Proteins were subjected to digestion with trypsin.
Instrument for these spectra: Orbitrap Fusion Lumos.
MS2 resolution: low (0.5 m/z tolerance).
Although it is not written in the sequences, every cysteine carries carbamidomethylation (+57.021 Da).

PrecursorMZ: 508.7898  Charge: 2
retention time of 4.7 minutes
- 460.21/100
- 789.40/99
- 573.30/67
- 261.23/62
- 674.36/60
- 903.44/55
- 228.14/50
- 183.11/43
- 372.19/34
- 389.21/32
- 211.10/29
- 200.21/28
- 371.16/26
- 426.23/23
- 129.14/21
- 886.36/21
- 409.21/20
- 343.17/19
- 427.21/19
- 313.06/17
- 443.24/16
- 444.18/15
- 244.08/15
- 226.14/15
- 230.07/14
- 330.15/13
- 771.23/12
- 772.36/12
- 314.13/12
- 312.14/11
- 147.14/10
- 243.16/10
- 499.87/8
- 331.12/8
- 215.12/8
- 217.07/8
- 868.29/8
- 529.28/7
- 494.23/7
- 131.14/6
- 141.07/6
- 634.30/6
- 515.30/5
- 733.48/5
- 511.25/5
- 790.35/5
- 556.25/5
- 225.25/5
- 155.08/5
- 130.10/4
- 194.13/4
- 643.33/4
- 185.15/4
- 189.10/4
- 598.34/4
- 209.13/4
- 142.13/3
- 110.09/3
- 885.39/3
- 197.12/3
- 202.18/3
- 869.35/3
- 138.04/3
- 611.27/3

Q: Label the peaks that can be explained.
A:
129.14  y1-H2O
147.14  y1
200.21  a2
211.10  b2-NH3
228.14  b2
243.16  y2-H2O
244.08  y2-NH3
261.23  y2
343.17  b3
371.16  y3-H2O
372.19  y3-NH3
389.21  y3
426.23  b4-H2O
443.24  y4-NH3 or y8-H2O^2
460.21  y4
499.87  precursor-H2O^2
529.28  a5
556.25  y5-NH3
573.30  y5
611.27  b6-NH3
674.36  y6
789.40  y7
790.35  y7 iso1
885.39  y8-H2O
886.36  y8-NH3
903.44  y8

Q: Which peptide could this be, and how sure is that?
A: INDTIAKNK
Certainty: 0.99

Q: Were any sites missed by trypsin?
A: The peptide has 1, after K7.

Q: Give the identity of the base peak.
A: For m/z 460.21, the assignment is y4: the last 4 residues (AKNK), charge 1+.

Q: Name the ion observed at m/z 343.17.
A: The peak at m/z 343.17 is b3: the first 3 residues (IND), charge 1+.